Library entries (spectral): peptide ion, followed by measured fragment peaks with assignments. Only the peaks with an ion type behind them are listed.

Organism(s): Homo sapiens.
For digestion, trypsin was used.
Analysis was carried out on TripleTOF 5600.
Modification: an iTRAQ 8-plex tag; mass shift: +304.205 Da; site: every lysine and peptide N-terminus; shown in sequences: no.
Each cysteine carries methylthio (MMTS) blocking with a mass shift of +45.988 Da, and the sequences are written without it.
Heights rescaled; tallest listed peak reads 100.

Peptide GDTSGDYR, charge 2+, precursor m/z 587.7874
136.076 = 7 "immonium Y"
158.094 = 3 "y1-NH3+"
175.120 = 11 "y1+"
321.157 = 6 "y2-NH3+"
338.187 = 100 "y2+"
453.205 = 1 "y3+"
477.262 = 12 "b2+"
493.202 = 1 "y4-NH3+"
578.783 = 2 "precursor-H2O++"
698.316 = 11 "y6+"
837.388 = 48 "b6+"
1174.566 = 62 "precursor+"
P(correct): 0.95

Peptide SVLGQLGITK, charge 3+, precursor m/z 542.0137
186.089 = 16 "int. GQ"
305.212 = 20 "whole tag"
392.244 = 42 "b1+"
451.318 = 100 "y1+"
473.300 = 18 "b2-H2O+"
491.307 = 69 "b2+"
552.369 = 99 "y2+"
604.400 = 66 "b3+"
661.420 = 18 "b4+"
665.451 = 10 "y3+"
722.468 = 34 "y4+"
789.482 = 62 "b5+"
P(correct): 0.99

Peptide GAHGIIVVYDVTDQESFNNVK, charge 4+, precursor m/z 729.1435
110.073 = 18 "immonium H"
136.077 = 21 "immonium Y"
244.093 = 12 "int. DQ"
279.098 = 18 "int. YD"
285.668 = 14 "b3++"
362.241 = 11 "b1+"
370.720 = 44 "b5++"
378.164 = 15 "int. VYD"
427.265 = 52 "b6++"
433.270 = 33 "b2+"
451.318 = 100 "y1+"
550.381 = 20 "y2+"
627.357 = 59 "b4+"
665.383 = 26 "b10++"
740.435 = 20 "b5+"
825.527 = 9 "a6+"
853.510 = 14 "b6+"
952.582 = 46 "b7+"
1012.553 = 12 "y6+"
1051.664 = 15 "b8+"
P(correct): 0.99

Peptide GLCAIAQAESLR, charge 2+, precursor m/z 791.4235
158.090 = 4 "y1-NH3+"
175.119 = 10 "y1+"
305.210 = 7 "whole tag"
362.228 = 14 "b1+"
375.234 = 8 "y3+"
447.327 = 4 "a2+"
475.318 = 5 "b2+"
624.317 = 4 "b3+"
774.412 = 5 "y7+"
887.485 = 5 "y8+"
1107.508 = 4 "y10+"
1277.637 = 25 "b10-NH3+"
1581.843 = 100 "precursor+"
P(correct): 0.99